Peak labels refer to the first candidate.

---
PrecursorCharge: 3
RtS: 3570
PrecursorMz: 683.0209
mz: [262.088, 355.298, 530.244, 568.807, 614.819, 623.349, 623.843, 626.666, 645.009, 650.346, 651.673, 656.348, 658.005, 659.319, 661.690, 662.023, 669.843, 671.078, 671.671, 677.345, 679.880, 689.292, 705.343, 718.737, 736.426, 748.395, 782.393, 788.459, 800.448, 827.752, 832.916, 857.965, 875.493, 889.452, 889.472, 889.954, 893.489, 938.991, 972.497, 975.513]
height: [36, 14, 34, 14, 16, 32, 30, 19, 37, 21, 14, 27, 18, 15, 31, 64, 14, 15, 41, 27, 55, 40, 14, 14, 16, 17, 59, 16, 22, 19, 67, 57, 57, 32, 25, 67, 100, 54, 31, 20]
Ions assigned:
788.459	y7+
875.493	y8+
623.349	y11++
679.880	y12++
736.426	y13++
800.448	y14++
857.965	y15++
893.489	y16++
645.009	y17+++
262.088	b2+
689.292	b6+
614.819	y11-NH3++
661.690	p-CH4SO+++
677.345	p-NH3+++
662.023	p-CH4SO+++ isotope
Possible peptides:
* NM[Oxidation]ADQIIQEISGQIQSKK (prob. 0.90)
Modifications: oxidation on M2; Molecular formula: C85H147N25O31S; Theoretical neutral mass: 2046.0416 Da; Explained intensity: 47%; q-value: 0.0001; Protein: Transketolase (TKT, Q6B855); Position in protein: 265-282; Organism: Bos taurus; Neutral mass: 2046.041 Da; Order taken from the database: Q8-I10, G12-K18

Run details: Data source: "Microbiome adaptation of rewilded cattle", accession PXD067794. In terms of species, the sample is from Bos taurus. Sample details: material: feces; setting: rewilded free-ranging herd, forest and coastal foraging; extract: microbial cell protein, in-gel tryptic digest. The proteins had been digested by trypsin. Instrument: timsTOF Pro.